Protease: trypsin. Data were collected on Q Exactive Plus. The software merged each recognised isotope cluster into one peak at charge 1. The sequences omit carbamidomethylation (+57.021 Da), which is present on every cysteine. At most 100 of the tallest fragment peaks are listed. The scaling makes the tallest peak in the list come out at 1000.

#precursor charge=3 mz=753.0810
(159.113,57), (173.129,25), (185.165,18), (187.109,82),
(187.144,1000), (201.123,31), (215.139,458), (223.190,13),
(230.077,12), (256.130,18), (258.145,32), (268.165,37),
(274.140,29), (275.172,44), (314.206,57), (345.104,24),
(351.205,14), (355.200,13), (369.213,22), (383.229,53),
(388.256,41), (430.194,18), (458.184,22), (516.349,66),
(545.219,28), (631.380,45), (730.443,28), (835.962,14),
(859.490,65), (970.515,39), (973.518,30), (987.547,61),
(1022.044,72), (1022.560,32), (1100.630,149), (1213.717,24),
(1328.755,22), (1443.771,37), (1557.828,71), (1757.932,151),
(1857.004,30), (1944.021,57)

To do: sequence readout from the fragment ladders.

With m/z 753.0810 and charge 3+, the precursor has a neutral mass of 2256.221 Da.

y ions, from the C-terminus, starting at water plus a proton (19.018):
y2 275.172: +256.154 = maybe K + Q; order not shown
y3 388.256: +113.084 = L/I
y4 516.349: +128.093 = K
y5 631.380: +115.031 = D
y6 730.443: +99.063 = V
y7 859.490: +129.047 = E
y8 987.547: +128.057 = Q
y9 1100.630: +113.083 = L/I
y10 1213.717: +113.087 = L/I
y11 1328.755: +115.038 = D
y12 1443.771: +115.016 = D
y13 1557.828: +114.057 = N
y15 1757.932: +200.104 = maybe L/I + S, or T + V; order not shown
y16 1857.004: +99.072 = V
y17 1944.021: +87.017 = S
From: last y ion; to: whole peptide (MH+); difference: 313.21 = unidentified residues

The b ions, taken from the N-terminus, build up from a proton (1.007):
b2 215.139: +214.132 = maybe L/I + T; order not shown
b3 314.206: +99.067 = V

From these steps alone: [gap 214.132]VSV[gap 200.104]NDDLLQEVDKL[gap 256.154]. Leu and Ile weigh the same, so both are written L.

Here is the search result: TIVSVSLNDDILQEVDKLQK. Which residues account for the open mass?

214.132: TI, 214.132 by calculation
200.104: SL, 200.116 by calculation
256.154: QK, 256.154 by calculation
Its calculated mass is 2256.221 Da, and the precursor gives 2256.221.

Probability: 0.99
Peak assignments:
y2	275.172
y3	388.256
y4	516.349
y5	631.380
y6	730.443
y7	859.490
y8	987.547
y9	1100.630
y10	1213.717
y11	1328.755
y12	1443.771
y13	1557.828
y14++	835.962
y15	1757.932
y16	1857.004
y17	1944.021
y18++	1022.044
b2	215.139
b3	314.206
y2-NH3	258.145
y8-NH3	970.515
b4-H2O	383.229
a2	187.144
internal-VS-CO	159.113
internal-SL-CO	173.129
internal-VS	187.109
internal-SL	201.123
internal-ND	230.077
internal-SVS-H2O	256.130
internal-SVS	274.140
internal-NDD	345.104
internal-SLND	430.194